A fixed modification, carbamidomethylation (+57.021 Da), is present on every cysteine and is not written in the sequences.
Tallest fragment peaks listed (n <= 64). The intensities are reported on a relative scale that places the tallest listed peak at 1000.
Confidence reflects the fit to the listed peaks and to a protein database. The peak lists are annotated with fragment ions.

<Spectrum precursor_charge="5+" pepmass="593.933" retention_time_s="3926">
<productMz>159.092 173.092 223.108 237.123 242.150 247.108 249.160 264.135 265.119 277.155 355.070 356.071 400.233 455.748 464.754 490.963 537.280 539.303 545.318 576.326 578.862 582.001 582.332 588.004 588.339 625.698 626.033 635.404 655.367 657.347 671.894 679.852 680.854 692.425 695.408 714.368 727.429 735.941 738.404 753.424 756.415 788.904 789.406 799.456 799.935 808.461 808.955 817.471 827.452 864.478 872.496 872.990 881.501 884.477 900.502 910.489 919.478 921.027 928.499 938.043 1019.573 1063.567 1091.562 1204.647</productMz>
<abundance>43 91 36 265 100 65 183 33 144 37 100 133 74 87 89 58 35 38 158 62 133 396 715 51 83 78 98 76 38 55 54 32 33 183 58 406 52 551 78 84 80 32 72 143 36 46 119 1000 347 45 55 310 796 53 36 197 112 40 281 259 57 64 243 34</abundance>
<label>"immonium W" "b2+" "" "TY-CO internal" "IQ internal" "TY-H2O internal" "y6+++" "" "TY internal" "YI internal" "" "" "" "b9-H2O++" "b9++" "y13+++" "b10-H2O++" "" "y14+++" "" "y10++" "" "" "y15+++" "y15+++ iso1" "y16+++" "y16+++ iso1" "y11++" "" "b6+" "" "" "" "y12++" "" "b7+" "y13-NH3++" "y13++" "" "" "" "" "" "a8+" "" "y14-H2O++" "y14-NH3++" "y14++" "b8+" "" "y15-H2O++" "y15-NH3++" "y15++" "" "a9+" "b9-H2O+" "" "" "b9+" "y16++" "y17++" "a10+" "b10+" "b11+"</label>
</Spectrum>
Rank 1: TAWRAAGITYIQYSNIAARILRESLK
Conf.: 99%
Molecular formula: C134H217N39O37
Calculated mass: 2964.6298 Da
Explained intensity: 74%
Backbone bonds with an ion: 13 of 25
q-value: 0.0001
Source protein: Protein stunted (sun, Q9VXN2)
Organism: Drosophila melanogaster
Observed mass: 2964.629 Da
Stretches of unproven order: T1-A2, W3-A6, A17-I20, L21-K26

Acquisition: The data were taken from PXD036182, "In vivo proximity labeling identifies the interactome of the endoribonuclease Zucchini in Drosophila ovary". The sample derives from Drosophila melanogaster. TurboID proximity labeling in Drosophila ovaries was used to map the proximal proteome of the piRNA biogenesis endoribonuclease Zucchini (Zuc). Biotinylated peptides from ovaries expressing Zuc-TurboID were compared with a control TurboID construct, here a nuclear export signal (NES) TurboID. Experimental condition: material: ovary; genotype: transgenic Zucchini-TurboID; treatment: bait: Zucchini-TurboID; extract: streptavidin-enriched biotinylated peptides. Enzyme used for proteolysis: trypsin. Mass spectrometer: Orbitrap Eclipse. Fragmentation method: HCD.